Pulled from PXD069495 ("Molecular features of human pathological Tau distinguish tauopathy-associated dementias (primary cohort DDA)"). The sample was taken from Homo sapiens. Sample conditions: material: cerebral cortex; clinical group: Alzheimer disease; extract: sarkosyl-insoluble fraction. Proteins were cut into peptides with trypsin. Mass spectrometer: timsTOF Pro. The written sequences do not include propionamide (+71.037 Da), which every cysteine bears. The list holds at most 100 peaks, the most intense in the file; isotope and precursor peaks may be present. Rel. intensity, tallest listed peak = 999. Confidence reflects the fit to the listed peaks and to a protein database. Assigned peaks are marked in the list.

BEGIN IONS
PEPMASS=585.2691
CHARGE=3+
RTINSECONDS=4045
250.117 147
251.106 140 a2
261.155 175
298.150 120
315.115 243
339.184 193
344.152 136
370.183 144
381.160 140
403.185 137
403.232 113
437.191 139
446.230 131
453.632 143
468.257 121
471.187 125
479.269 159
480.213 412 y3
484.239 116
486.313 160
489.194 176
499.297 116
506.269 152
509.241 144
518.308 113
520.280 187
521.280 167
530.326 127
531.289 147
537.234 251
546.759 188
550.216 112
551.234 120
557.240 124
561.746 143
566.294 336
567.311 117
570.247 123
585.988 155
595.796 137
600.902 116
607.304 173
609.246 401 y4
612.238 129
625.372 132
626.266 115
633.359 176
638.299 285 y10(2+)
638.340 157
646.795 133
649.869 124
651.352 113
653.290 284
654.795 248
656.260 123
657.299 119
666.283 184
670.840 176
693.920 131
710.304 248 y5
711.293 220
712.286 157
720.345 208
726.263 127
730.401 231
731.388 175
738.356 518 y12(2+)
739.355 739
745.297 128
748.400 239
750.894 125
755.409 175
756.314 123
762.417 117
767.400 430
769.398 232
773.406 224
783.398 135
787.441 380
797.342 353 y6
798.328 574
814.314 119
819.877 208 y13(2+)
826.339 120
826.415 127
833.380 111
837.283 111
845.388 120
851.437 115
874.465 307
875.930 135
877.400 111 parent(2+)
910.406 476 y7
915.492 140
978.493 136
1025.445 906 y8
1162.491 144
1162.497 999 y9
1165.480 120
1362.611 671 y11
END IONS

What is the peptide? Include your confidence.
{"DYLSLHDISTEMCR": "confident, 99%"}

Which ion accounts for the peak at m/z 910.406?
Ion: y7. m/z: 910.406. Corresponds to the last 7 residues (ISTEMCR), charge 1+.

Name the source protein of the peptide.
E3 ubiquitin-protein ligase rififylin (RFFL, Q8WZ73), residues 111 to 124.

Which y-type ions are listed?
y3, y4, y5, y6, y7, y8, y9, y10, y11, y12 and y13.

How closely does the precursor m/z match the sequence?
A theoretical m/z of 585.2676 puts the error at +2.5 ppm.